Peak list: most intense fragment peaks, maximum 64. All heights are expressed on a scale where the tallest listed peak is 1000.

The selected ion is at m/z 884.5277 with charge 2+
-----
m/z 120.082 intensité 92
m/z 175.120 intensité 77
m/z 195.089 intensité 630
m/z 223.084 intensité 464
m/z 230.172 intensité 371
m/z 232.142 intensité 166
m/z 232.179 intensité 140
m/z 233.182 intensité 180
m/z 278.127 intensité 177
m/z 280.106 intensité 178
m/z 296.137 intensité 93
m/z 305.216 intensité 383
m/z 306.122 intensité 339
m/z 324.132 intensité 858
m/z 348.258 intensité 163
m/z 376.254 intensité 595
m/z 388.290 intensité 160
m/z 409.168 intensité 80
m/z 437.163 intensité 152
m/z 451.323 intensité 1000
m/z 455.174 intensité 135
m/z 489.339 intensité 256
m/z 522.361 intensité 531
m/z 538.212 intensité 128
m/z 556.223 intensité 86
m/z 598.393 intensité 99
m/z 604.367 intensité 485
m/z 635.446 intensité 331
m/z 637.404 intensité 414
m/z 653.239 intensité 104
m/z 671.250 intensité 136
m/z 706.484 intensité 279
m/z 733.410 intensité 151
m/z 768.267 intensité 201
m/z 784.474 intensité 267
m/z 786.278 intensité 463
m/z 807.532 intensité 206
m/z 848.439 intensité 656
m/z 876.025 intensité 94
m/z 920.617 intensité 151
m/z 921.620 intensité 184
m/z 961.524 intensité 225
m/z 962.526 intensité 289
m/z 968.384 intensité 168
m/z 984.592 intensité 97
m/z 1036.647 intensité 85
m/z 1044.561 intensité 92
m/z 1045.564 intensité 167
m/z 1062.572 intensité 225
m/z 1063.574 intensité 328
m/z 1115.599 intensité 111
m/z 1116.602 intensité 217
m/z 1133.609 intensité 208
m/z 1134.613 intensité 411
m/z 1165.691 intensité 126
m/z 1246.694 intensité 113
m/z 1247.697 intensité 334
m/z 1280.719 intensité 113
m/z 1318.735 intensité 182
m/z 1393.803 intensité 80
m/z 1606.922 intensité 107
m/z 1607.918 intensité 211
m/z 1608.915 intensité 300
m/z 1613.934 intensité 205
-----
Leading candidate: [+304.2071]-AIDEDLTALAK[+304.2071]
Confidence: 0.99
Modifications: a TMTpro tag on the N-terminus and a TMTpro tag on K11
Formula: C66[13C]14H136N14[15N]4O25
Error: +7.5 ppm
Bonds covered: 10 of 10
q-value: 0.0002
From protein: non-specific serine/threonine protein kinase (Tnik, B2RQ80)
Protein positions: 799-809
Measured neutral mass: 1767.041 Da
Order not fixed by the main ion series: none
Explained peaks:
305.216,cleaved tag
348.258,a1
376.254,b1
451.323,y1
489.339,b2
522.361,y2
604.367,b3
635.446,y3
706.484,y4
733.410,b4
807.532,y5
848.439,b5
920.617,y6
961.524,b6
1044.561,b7-H2O
1062.572,b7
1115.599,b8-H2O
1133.609,b8
1246.694,b9

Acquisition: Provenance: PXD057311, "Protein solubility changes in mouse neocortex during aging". Sample organism: Mus musculus. Sample details: run type: fraction series; material: neocortex; fraction: basic pH fraction 64. Digest: trypsin. The instrument in this experiment was Orbitrap Exploris 480; ions were fragmented by HCD.